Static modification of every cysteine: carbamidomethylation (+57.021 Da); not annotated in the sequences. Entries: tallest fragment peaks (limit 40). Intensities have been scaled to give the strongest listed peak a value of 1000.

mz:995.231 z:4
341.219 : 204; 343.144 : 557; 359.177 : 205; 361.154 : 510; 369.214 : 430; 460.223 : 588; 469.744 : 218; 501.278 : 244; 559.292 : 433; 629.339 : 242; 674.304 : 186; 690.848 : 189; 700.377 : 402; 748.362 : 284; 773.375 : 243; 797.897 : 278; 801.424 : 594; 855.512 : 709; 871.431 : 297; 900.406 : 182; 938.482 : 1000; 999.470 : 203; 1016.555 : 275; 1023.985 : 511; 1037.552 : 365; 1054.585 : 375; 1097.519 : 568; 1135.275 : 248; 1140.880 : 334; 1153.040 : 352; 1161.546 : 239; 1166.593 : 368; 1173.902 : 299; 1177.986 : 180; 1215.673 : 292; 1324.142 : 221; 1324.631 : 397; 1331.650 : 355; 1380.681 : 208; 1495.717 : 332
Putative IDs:
#1 VTCVVVDISKDDPEVQFSW[Dioxidation]FVDDVEVHTAQTQPR, probability 85%
Modifications: dioxidation on W19
Theoretical neutral mass: 3976.8789 Da
Intensity explained: 66%
Precursor neutral mass: 3976.895 Da
Identified fragments:
y4+: 501.278
y5+: 629.339
y6+: 700.377
y7+: 801.424
y8+: 938.482
y8++: 469.744
y9+: 1037.552
y10+: 1166.593
y12+: 1380.681
y12++: 690.848
y13+: 1495.717
y13++: 748.362
y14++: 797.897
y15++: 871.431
y17++: 1023.985
y18++: 1097.519
y19++: 1161.546
b3+: 361.154
b4+: 460.223
b5+: 559.292
b12+: 1331.650
y19-NH3++: 1153.040
b3-H2O+: 343.144
internal-CVV: 359.177

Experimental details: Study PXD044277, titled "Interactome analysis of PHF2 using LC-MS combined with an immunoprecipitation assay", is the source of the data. The biological material was derived from Homo sapiens. Sample details: strain: HepG2; material: cells; genotype: overexpression of Flag/SBP-tagged PHF2; extract: anti-Flag affinity pull-down; treatment: bait: Flag/SBP-PHF2. Protein digestion was performed with trypsin. How were the spectra acquired? On Q Exactive, using HCD.